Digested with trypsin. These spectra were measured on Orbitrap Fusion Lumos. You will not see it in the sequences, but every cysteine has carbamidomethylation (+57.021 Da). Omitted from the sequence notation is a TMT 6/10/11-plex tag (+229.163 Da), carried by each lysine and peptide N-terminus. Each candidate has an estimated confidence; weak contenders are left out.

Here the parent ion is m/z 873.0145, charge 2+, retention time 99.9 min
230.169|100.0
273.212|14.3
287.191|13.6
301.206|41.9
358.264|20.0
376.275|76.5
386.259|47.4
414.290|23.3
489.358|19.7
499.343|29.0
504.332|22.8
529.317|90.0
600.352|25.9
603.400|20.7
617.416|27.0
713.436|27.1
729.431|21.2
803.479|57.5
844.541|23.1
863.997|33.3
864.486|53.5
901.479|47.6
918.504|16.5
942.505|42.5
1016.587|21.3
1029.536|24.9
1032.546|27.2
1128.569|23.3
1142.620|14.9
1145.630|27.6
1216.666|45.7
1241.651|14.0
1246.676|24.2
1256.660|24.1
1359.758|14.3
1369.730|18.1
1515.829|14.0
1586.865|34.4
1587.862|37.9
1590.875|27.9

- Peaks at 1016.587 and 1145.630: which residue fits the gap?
  Observed difference: 129.043. Matching residue: glutamate (E). Residue mass: 129.043.

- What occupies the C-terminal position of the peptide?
  Lysine (K).

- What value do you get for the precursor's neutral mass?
  With 1.00728 as the proton mass, (m/z − 1.00728) × 2 = 1744.014 Da.

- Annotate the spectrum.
  whole tag 230.169, b(1) 287.191, a(2) 358.264, y(1) 376.275, b(2) 386.259, y(2) 489.358, b(3) 499.343, y(3) 603.400, b(5) 729.431, y(5) 844.541, p-H2O++ 863.997, b(7) 901.479, y(7) 1016.587, b(8) 1029.536, b(9) 1142.620, y(8) 1145.630, y(9) 1246.676, b(10) 1256.660, y(10) 1359.758

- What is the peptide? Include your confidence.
  GVITEGDQLNIK
Conf.: high
Alternatives: none close

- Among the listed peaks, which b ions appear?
  b1, b2, b3, b5, b7, b8, b9 and b10.